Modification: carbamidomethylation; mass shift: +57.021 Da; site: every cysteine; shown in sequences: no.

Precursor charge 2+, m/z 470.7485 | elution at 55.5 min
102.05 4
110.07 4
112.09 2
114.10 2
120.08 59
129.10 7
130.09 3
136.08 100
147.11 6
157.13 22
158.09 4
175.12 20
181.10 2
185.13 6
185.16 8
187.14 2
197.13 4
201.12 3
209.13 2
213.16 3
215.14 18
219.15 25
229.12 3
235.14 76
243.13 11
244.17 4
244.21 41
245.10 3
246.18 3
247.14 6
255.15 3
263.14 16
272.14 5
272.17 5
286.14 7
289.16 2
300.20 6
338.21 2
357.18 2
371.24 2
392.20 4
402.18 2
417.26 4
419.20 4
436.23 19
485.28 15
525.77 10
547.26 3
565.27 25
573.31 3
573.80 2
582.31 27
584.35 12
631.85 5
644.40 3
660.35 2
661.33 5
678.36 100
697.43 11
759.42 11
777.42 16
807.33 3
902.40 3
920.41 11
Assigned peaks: 102.05: imm. E, 112.09: imm. R-NH3, 120.08: imm. F, 136.08: imm. Y, 158.09: y1-NH3, 175.12: y1, 185.16: internal-VL-CO, 213.16: internal-VL, 215.14: internal-LE-CO, 235.14: a2, 243.13: internal-LE, 263.14: b2, 272.14: y2-NH3, 289.16: y2, 419.20: y3-NH3, 436.23: y3, 547.26: y4-H2O, 565.27: y4, 660.35: y5-H2O, 661.33: y5-NH3, 678.36: y5, 777.42: y6
Suggested sequence: YVLEFNR (prob. 0.99)
Molecular formula: C44H65N11O12
Theoretical neutral mass: 939.4814 Da
Precursor mass error: +1.1 ppm
Share of listed intensity explained: 62%
Cleavages seen: 6 of 6
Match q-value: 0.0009
Source protein: Long-chain-fatty-acid--CoA ligase, putative (EHI_147010, C4M8T2)
Taxon: Entamoeba histolytica
Residues the ladder does not order: none

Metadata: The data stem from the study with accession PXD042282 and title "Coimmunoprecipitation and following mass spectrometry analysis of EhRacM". Species: Entamoeba histolytica HM-1:IMSS. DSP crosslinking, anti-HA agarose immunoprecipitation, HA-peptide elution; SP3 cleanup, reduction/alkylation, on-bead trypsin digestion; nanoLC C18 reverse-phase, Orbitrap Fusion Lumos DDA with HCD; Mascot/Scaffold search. Proteolytic enzyme: trypsin. Tandem mass spectra were obtained on Orbitrap Fusion Lumos.